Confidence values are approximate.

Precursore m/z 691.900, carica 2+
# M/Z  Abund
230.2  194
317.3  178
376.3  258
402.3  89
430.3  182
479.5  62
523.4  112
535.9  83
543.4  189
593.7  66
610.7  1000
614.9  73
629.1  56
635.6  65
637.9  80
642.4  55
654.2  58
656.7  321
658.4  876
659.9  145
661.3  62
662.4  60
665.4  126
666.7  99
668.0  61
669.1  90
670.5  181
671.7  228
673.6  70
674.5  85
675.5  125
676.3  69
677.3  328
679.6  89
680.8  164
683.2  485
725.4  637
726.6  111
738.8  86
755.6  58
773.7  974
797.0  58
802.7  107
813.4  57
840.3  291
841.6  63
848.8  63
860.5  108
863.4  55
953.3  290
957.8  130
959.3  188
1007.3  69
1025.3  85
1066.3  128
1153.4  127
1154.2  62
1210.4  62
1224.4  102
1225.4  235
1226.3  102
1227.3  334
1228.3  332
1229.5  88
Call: [+229.1629]-SILDDSFK[+229.1629]
How sure: 99%
Chemical formula: C57[13C]8H105N11[15N]2O19
Calculated mass: 1381.7859 Da
Explained intensity: 50%
Protein's organism: Homo sapiens
Precursor neutral mass: 1381.785 Da
Order taken from the database: none
Marked peaks: b1+ = 317.3, y1+ = 376.3, a2+ = 402.3, b2+ = 430.3, y2+ = 523.4, b3+ = 543.4, y3+ = 610.7, b4+ = 658.4, precursor-H2O++ = 683.2, y4+ = 725.4, b5-H2O+ = 755.6, b5+ = 773.7, y5+ = 840.3, b6+ = 860.5, y6+ = 953.3

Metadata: The sample derives from Homo sapiens. Experimental condition: run type: fraction series; material: hiPSC-derived pancreatic endocrine cells and adult pancreatic islets (mixed in TMT pool); extract: basic pH reversed-phase peptide fraction. The sample was digested using trypsin. The fragmentation method was CID, and the measurements were made on Orbitrap Fusion. The fragment scans are low resolution (about ±0.5 m/z).